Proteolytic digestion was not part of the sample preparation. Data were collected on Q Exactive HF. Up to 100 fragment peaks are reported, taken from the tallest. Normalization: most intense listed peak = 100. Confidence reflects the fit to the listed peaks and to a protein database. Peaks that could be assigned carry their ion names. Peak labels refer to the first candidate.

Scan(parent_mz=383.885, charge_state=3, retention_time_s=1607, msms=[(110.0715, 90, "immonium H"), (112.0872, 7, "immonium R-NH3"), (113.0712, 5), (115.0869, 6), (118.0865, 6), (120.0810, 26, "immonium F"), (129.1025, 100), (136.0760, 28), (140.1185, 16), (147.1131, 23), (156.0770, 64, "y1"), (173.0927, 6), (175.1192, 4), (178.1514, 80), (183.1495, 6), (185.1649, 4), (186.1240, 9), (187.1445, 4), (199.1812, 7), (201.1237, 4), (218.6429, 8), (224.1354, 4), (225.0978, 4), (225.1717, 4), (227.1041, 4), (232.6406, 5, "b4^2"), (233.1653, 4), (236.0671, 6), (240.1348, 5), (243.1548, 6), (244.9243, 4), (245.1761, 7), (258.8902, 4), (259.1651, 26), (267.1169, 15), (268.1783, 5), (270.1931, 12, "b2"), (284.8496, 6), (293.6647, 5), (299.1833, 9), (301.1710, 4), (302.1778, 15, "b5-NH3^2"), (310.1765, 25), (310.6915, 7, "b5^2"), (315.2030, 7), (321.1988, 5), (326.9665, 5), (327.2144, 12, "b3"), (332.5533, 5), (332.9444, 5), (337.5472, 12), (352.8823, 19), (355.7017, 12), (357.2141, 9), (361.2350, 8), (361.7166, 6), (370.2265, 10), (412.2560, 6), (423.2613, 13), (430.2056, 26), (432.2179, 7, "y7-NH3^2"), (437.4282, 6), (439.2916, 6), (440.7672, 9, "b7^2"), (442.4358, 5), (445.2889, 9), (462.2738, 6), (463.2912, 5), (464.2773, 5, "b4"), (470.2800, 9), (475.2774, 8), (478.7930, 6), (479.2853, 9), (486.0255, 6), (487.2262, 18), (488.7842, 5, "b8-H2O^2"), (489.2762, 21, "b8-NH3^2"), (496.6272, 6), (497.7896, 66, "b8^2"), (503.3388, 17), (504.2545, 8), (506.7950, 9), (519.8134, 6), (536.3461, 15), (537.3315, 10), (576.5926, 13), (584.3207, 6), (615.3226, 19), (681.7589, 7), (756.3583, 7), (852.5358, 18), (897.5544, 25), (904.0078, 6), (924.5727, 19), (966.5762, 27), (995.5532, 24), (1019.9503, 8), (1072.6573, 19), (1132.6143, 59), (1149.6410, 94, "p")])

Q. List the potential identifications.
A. RLGHRFINH
ID confidence: 0.99

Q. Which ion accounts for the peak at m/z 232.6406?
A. At m/z 232.6406 the ion is b4^2, which denotes the first 4 residues (RLGH), charge 2+.

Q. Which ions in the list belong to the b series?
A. b2, b3, b4, b5, b7 and b8.

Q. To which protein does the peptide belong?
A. Peroxisomal coenzyme A diphosphatase NUDT7 (NUDT7, P0C024), residues 165 to 173.

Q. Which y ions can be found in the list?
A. y1.